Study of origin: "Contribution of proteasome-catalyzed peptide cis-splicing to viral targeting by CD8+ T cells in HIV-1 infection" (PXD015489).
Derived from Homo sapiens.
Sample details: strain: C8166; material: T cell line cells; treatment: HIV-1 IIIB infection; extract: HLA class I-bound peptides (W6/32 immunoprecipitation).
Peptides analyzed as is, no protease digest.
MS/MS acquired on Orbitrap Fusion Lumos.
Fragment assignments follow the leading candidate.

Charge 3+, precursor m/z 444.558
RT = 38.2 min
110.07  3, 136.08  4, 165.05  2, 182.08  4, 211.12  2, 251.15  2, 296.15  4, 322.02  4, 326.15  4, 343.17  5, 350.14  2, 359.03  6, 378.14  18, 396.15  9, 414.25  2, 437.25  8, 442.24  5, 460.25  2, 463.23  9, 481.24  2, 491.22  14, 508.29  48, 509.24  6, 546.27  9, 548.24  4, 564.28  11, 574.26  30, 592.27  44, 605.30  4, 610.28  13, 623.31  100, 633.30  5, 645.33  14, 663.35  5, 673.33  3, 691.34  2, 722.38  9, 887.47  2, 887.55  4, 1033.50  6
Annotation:
y5 623.31
y4 508.29
b5-H2O 592.27
b3-H2O 378.14
b4-H2O 491.22
b5 610.28
b3 396.15
y6 722.38
y3 437.25
b4 509.24
b9-H2O 1033.50
int VDAR 442.24
int DAR 343.17
y5-H2O 605.30
immonium Y 136.08
y1 182.08
immonium H 110.07
b6-H2O 691.34
int HL 251.15
a4 481.24
y8-NH3++ 460.25
Putative IDs:
1. EEHLTVDARVY, probability 99%
Formula: C58H90N16O20
Monoisotopic mass: 1330.6517 Da
Share of listed intensity explained: 72%
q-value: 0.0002
Protein: ADP-sugar pyrophosphatase (NUDT5, Q9UKK9)
Position in protein: 188-198
Observed mass: 1330.652 Da
Residues whose order the peaks leave open: E1-H3, R9-V10